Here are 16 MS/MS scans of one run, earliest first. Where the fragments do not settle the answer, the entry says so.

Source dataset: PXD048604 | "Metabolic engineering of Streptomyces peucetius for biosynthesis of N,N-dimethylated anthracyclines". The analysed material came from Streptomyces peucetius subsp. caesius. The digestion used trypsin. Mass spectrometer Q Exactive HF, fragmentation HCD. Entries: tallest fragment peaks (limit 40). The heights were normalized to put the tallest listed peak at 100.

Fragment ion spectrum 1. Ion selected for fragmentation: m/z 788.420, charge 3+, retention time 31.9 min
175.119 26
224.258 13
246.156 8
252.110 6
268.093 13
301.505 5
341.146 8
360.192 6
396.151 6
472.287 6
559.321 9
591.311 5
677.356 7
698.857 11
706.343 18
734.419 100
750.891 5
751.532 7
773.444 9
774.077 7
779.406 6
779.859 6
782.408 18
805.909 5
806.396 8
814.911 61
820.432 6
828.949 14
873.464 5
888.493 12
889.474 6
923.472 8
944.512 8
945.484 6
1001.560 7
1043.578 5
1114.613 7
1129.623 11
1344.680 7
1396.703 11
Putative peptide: KGYIEDRRPNANVDPYVVTR with an M+1 precursor (90%)
Modifications: none | Observed mass: 2362.238 Da (M+1 peak) | Residues the ladder does not order: K1-E5, P9-D14, P15-T19
Labelled peaks: 175.119 [y1], 360.192 [int PYV], 591.311 [b5], 698.857 [b12-H2O++], 706.343 [b6], 734.419 [y6], 750.891 [y13++], 782.408 [parent-NH3+++], 805.909 [b14-H2O++], 806.396 [b14-NH3++], 814.911 [b14++], 820.432 [y14-NH3++], 828.949 [y14++], 1344.680 [y12], 1396.703 [b12-H2O]

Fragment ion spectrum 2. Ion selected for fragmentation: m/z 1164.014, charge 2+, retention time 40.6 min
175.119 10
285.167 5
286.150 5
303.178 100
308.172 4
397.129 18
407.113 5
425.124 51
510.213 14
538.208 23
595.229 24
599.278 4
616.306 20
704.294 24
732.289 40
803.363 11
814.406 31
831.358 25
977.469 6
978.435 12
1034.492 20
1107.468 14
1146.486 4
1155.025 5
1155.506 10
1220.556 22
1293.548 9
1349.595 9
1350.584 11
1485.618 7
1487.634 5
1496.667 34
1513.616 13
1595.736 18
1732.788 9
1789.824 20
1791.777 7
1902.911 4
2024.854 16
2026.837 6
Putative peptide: C[Pyro-carbamidomethyl]GSHLGHVFEGEGYPTPTDQR (70%)
Observed mass: 2326.013 Da
Labelled peaks: 175.119 [y1], 285.167 [y2-H2O], 286.150 [y2-NH3], 303.178 [y2], 308.172 [int HLG], 397.129 [a4], 407.113 [b4-H2O], 425.124 [b4], 510.213 [a5], 538.208 [b5], 595.229 [b6], 599.278 [y5-NH3], 616.306 [y5], 704.294 [a7], 732.289 [b7], 803.363 [a8], 814.406 [y7], 831.358 [b8], 977.469 [y8], 978.435 [b9], 1034.492 [y9], 1107.468 [b10], 1146.486 [b11-H2O], 1155.506 [parent-NH3++], 1220.556 [y11], 1349.595 [y12], 1485.618 [a14], 1496.667 [y13], 1513.616 [b14], 1595.736 [y14], 1732.788 [y15], 1789.824 [y16], 1902.911 [y17], 2024.854 [b19]

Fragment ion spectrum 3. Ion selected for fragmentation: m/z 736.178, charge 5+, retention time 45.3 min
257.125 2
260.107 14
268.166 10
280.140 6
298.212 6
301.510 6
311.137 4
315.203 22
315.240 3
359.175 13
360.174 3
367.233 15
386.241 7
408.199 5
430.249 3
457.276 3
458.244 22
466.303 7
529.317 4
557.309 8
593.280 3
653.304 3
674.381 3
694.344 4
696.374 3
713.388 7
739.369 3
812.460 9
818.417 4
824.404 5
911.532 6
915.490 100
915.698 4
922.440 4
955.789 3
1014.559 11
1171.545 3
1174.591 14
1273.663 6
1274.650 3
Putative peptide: AAHQGGAAQGGGGERPKPAATGSTVWSFEVVQQAAPKA with an M+2 precursor (90%)
Modifications: none | Observed mass: 3675.854 Da (M+2 peak) | Residues the ladder does not order: A1-H3, G5-A7, A8-R15, P16-E29, P36-A38
Labelled peaks: 257.125 [int AQG], 280.140 [b3], 315.203 [y3], 386.241 [y4], 408.199 [b4], 457.276 [y5], 593.280 [b7], 653.304 [b15++], 696.374 [y7-NH3], 713.388 [y7], 812.460 [y8], 911.532 [y9]

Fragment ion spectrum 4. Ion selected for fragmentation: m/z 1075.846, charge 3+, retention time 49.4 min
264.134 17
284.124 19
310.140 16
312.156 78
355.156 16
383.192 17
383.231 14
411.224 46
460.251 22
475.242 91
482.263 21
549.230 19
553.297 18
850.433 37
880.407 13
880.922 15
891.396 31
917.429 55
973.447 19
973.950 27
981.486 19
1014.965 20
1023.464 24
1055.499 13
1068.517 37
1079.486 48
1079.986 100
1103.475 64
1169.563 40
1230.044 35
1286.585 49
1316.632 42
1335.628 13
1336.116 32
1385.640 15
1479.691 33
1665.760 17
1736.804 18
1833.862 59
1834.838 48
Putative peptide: AVAPDVVIAN[Deamidated]DPDADRC[Carbamidomethyl]AVAVPDETADGGWR with an M+2 precursor (90%)
Modifications: deamidation on N10 and carbamidomethylation on C17 | Observed mass: 3224.516 Da (M+2 peak) | Residues the ladder does not order: A1-D5, A9-D11, P12-D13, A14-D15, R16-V21, P22-D23, E24-D27, G28-R31
Labelled peaks: 284.124 [int APD], 312.156 [int PDV], 383.192 [int VAPD], 411.224 [int PDVV], 475.242 [y4], 553.297 [b6], 880.407 [y16++], 891.396 [y8], 917.429 [b18-H2O++], 973.447 [y18++], 973.950 [y18++ isotope], 1079.486 [y20++], 1079.986 [y20++ isotope], 1103.475 [y10], 1230.044 [y23++], 1286.585 [y24++], 1336.116 [y25++], 1385.640 [y26++], 1833.862 [b18-H2O], 1834.838 [b18-NH3]

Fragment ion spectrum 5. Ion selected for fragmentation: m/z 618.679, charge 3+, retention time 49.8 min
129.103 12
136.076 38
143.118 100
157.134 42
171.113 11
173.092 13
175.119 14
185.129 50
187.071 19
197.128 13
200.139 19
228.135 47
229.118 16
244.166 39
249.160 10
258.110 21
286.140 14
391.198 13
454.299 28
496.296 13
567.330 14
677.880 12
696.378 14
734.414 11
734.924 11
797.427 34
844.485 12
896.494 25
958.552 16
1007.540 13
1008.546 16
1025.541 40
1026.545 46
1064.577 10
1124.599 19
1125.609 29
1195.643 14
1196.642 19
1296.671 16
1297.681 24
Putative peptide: IAAGELTAVEVTEAHLAR with an M+3 precursor (99%)
Modifications: none | Observed mass: 1853.015 Da (M+3 peak) | Residues the ladder does not order: I1-A2, A3-T7, H15-A17
Labelled peaks: 157.134 [a2], 175.119 [y1], 185.129 [b2], 258.110 [int AGE], 496.296 [y4], 567.330 [y5], 696.378 [y6], 797.427 [y7], 896.494 [y8], 1025.541 [y9], 1026.545 [y9 isotope], 1124.599 [y10], 1125.609 [y10 isotope], 1195.643 [y11], 1196.642 [y11 isotope]

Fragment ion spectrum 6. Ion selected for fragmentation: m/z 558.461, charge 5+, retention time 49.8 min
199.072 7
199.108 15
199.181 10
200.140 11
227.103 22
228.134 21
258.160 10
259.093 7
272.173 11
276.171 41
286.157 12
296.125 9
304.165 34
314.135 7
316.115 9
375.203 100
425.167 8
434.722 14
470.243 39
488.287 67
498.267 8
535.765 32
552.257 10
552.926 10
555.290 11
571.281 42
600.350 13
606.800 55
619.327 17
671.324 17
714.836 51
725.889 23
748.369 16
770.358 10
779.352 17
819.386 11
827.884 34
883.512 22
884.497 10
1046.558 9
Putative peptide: [Carbamidomethyl]-FVALMEAGEEPESEAAMAAAEEHRR (75%)
Observed mass: 2787.269 Da
Labelled peaks: 199.108 [int EP-CO], 227.103 [int EP], 259.093 [int EE], 276.171 [a2], 286.157 [b2-H2O], 296.125 [int PES-H2O], 304.165 [b2], 314.135 [int PES], 316.115 [int GEE], 375.203 [b3], 434.722 [y7++], 470.243 [y8++], 488.287 [b4], 535.765 [y9++], 552.257 [y15+++], 571.281 [y10++], 606.800 [y11++], 619.327 [b5], 671.324 [y12++], 714.836 [y13++], 748.369 [b6], 770.358 [y14-H2O++], 779.352 [y14++], 827.884 [y15++]

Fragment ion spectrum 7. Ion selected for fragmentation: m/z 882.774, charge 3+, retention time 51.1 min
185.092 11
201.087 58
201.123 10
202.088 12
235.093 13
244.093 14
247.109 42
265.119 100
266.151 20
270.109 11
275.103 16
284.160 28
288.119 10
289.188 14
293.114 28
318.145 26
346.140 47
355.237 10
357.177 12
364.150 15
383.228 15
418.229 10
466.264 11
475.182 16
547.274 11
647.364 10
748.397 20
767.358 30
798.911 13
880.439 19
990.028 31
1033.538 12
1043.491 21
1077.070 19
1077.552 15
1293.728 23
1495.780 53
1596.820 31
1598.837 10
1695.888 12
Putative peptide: EYAESSPSVVTPLNKYIGYEEAAK with an M+1 precursor (99%)
Modifications: none | Observed mass: 2645.300 Da (M+1 peak) | Residues the ladder does not order: E1-Y2, P7-V9, P12-K15, G18-Y19, A22-K24
Labelled peaks: 185.092 [int SP], 201.087 [int AE], 201.123 [y2-NH3], 265.119 [a2], 266.151 [int PSV-H2O], 270.109 [int AES-H2O], 275.103 [b2-H2O], 284.160 [int PSV], 288.119 [int AES], 289.188 [y3], 293.114 [b2], 346.140 [b3-H2O], 364.150 [b3], 383.228 [int PSVV], 418.229 [y4], 475.182 [b4-H2O], 547.274 [y5], 748.397 [y13++], 767.358 [y7], 798.911 [y14++], 880.439 [y8], 990.028 [y18++], 1033.538 [y19++], 1043.491 [y9], 1077.070 [y20++], 1495.780 [y13], 1596.820 [y14], 1695.888 [y15]

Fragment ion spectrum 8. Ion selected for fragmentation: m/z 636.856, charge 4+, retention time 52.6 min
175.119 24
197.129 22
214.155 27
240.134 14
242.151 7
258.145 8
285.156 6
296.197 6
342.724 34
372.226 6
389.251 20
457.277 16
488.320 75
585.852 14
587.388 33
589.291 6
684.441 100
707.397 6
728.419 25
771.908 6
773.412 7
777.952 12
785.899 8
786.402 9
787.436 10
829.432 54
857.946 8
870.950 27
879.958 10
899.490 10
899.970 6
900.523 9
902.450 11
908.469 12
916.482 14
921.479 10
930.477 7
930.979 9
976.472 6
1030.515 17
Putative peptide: GIIEEYRDRLPVTDTTPVVTLR with an M+1 precursor (90%)
Modifications: none | Observed mass: 2543.395 Da (M+1 peak) | Residues the ladder does not order: G1-D8, R9-D14, T20-L21
Labelled peaks: 175.119 [y1], 197.129 [int PV], 296.197 [int PVV], 342.724 [y6++], 372.226 [y3-NH3], 389.251 [y3], 488.320 [y4], 587.388 [y5], 684.441 [y6], 829.432 [b14++], 870.950 [b15-H2O++], 879.958 [b15++], 921.479 [b16-H2O++], 930.477 [b16++], 930.979 [b16++ isotope], 976.472 [b8]

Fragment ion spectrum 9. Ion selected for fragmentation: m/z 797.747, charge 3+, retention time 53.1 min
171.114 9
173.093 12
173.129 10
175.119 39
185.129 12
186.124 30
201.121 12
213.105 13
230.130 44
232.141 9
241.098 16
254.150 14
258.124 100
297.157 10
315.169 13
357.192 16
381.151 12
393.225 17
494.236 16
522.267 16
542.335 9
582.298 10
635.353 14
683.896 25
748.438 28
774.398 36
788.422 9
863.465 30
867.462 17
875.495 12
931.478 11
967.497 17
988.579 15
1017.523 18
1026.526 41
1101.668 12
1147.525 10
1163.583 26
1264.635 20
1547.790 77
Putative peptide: WAVTAEGKPSVTHYDLIEAFR with an M+1 precursor (99%)
Modifications: none | Observed mass: 2390.219 Da (M+1 peak) | Residues the ladder does not order: W1-A2, T4-A5, E6-K8, P9-V11, A19-F20
Labelled peaks: 171.114 [int AV], 173.093 [int TA], 175.119 [y1], 186.124 [int GK], 230.130 [a2], 258.124 [b2], 297.157 [int EGK-H2O], 315.169 [int EGK], 357.192 [b3], 393.225 [y3], 522.267 [y4], 582.298 [y9++], 635.353 [y5], 748.438 [y6], 774.398 [y13++], 863.465 [y7], 931.478 [y16++], 1017.523 [y18++], 1026.526 [y8], 1163.583 [y9], 1264.635 [y10], 1547.790 [y13]

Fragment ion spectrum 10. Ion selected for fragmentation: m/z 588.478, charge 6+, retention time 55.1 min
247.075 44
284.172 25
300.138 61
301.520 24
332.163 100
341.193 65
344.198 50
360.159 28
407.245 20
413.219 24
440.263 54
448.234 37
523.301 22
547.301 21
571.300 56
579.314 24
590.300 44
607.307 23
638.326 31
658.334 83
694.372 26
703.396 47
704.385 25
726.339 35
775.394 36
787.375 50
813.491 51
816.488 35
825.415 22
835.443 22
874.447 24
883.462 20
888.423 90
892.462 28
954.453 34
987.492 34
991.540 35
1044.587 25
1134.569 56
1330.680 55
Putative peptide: SMIVPAMLGHTIAVHN[Deamidated]GKTHVPVFVTESMVGHK (85%)
Modifications: deamidation on N16 | Observed mass: 3524.824 Da | Residues the ladder does not order: S1-I3, V4-V21, P22-V23, H32-K33
Labelled peaks: 284.172 [y2], 300.138 [int PAM], 332.163 [b3], 341.193 [y3], 344.198 [int MIV], 413.219 [b4-H2O], 440.263 [y4], 571.300 [y5], 658.334 [y6], 775.394 [y14-NH3++], 787.375 [y7], 888.423 [y8], 987.492 [y9], 1134.569 [y10], 1330.680 [y12]

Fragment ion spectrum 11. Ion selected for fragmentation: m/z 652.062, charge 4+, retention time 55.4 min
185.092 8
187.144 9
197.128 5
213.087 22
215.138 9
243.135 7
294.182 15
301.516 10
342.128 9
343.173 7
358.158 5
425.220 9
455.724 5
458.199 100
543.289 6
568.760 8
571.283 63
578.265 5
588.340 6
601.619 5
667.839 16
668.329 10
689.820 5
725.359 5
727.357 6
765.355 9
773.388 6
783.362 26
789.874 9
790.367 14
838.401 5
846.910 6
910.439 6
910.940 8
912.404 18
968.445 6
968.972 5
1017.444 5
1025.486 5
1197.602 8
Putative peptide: DRADIPDELEDHLRYPQDMFK with an M+2 precursor (99%)
Modifications: none | Observed mass: 2604.219 Da (M+2 peak) | Residues the ladder does not order: D1-A3, L13-R14, Q17-D18, F20-K21
Labelled peaks: 185.092 [int PD-CO], 213.087 [int PD], 215.138 [int EL-CO], 243.135 [int EL], 294.182 [y2], 342.128 [int PDE], 343.173 [b3], 358.158 [int DEL], 425.220 [y3], 458.199 [b4], 543.289 [a5], 568.760 [b10-H2O++], 571.283 [b5], 667.839 [y10++], 668.329 [b6], 725.359 [y11++], 765.355 [y6], 783.362 [b7], 789.874 [y12++], 838.401 [b14++], 910.940 [y14++], 912.404 [b8], 968.445 [b16++], 1025.486 [b9], 1197.602 [y9]

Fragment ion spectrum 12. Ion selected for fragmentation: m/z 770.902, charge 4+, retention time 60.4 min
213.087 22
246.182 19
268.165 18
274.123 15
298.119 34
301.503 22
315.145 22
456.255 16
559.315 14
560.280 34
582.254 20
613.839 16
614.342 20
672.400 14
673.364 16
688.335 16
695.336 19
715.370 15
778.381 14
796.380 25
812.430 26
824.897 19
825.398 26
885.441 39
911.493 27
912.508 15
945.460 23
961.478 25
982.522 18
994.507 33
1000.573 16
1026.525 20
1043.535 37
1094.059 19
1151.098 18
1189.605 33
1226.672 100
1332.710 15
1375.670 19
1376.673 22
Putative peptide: VVLSEDHLTPVAAVC[Carbamidomethyl]LWYDVGSRHEVK with an M+1 precursor (90%)
Modifications: carbamidomethylation on C15 | Observed mass: 3079.579 Da (M+1 peak) | Residues the ladder does not order: V1-L8, P10-V11, C15-L16, G21-E25, V26-K27
Labelled peaks: 246.182 [y2], 268.165 [int PVA], 456.255 [y8++], 688.335 [y11++], 812.430 [y7], 824.897 [y13++], 825.398 [y13++ isotope], 911.493 [y8], 945.460 [y16++], 994.507 [b9], 1026.525 [y9], 1043.535 [y18++], 1094.059 [y19++], 1189.605 [y10], 1332.710 [b13], 1375.670 [y11], 1376.673 [y11 isotope]

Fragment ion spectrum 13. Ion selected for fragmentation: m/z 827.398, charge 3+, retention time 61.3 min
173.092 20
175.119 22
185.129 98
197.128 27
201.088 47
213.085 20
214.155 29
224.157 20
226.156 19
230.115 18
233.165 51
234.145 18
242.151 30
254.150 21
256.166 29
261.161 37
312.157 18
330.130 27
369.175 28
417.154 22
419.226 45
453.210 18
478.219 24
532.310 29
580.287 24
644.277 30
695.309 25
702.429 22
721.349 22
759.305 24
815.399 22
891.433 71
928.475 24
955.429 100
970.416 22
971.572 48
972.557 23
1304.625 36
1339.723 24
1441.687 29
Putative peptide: FLASDDASYITGAVIPVDGGLGM[Oxidation]GH with an M+1 precursor (90%)
Modifications: oxidation on M23 | Observed mass: 2479.172 Da (M+1 peak) | Residues the ladder does not order: F1-L2, A3-S4, D5-Y9, I10-I15, P16-V17, G19-L21, G22-H25
Labelled peaks: 230.115 [int TGA], 233.165 [a2], 261.161 [b2], 312.157 [int PVD], 369.175 [int PVDG], 417.154 [y4], 419.226 [b4], 478.219 [y10++], 644.277 [y7], 695.309 [y8-CH4SO], 759.305 [y8], 891.433 [y10-CH4SO], 955.429 [y10], 970.416 [b9]

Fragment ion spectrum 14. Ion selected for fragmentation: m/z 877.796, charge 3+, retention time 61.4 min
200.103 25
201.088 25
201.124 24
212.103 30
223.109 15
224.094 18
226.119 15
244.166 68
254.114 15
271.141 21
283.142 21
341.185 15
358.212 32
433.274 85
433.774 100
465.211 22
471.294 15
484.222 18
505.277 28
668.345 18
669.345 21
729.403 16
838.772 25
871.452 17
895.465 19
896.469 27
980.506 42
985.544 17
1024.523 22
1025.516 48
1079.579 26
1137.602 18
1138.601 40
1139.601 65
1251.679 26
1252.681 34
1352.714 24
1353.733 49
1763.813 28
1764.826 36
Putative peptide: SLGTAAC[Carbamidomethyl]PPYHLAIVVGGTSAEFALK with an M+1 precursor (60%)
Observed mass: 2630.366 Da (M+1 peak)
Labelled peaks: 201.124 [b2], 341.185 [b4-H2O], 871.452 [parent-H2O+++], 980.506 [y10], 985.544 [y19++], 1079.579 [y11]

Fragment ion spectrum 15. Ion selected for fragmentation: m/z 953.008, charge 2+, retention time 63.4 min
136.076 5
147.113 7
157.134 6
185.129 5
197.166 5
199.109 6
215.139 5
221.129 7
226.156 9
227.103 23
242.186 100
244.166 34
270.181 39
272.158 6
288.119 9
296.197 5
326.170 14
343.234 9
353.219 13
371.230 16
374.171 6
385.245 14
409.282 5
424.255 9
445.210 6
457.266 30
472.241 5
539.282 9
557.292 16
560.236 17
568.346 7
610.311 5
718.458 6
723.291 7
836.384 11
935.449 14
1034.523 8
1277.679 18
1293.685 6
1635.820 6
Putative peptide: [Carbamidomethyl]-VLTADAPEFADYLVVPK (60%)
Observed mass: 1904.001 Da
Labelled peaks: 136.076 [imm Y], 147.113 [y1], 199.109 [int PE-CO], 215.139 [int LT], 226.156 [y2-H2O], 227.103 [int PE], 242.186 [a2], 244.166 [y2], 270.181 [b2], 288.119 [int TAD], 296.197 [int VVP], 343.234 [y3], 353.219 [b3-H2O], 371.230 [b3], 374.171 [int PEF], 409.282 [int LVVP], 424.255 [b4-H2O], 445.210 [int APEF], 539.282 [b5-H2O], 557.292 [b5], 560.236 [int PEFAD], 610.311 [b6-H2O], 718.458 [y6], 1277.679 [y11], 1635.820 [y15]

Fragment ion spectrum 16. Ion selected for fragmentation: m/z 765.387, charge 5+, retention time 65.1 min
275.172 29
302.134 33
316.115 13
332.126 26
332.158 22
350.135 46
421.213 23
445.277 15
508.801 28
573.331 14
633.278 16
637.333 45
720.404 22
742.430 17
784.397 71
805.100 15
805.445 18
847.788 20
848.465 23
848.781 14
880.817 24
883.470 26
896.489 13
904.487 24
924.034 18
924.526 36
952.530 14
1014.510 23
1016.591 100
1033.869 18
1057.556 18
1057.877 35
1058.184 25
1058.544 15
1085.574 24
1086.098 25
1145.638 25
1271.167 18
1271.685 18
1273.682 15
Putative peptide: TTFSDVAGSDEAVEELHEIKEFLQEPAKFQAVGAK with an M+2 precursor (90%)
Modifications: none | Observed mass: 3821.899 Da (M+2 peak) | Residues the ladder does not order: T1-V6, G8-E11, E14-L16, H17-E18, I19-L23, P26-K28, A31-V32, G33-K35
Labelled peaks: 275.172 [y3], 302.134 [int SDV], 316.115 [int DEA], 332.126 [int FSD-H2O], 332.158 [b3-H2O], 350.135 [int FSD], 445.277 [y5], 508.801 [y10++], 573.331 [y6], 633.278 [b6-H2O], 720.404 [y7], 847.788 [y22+++], 880.817 [y23+++], 904.487 [y24+++], 952.530 [y17++], 1016.591 [y10], 1033.869 [y28+++], 1057.556 [y29+++], 1085.574 [y19++], 1145.638 [y11], 1271.167 [y22++], 1273.682 [y12]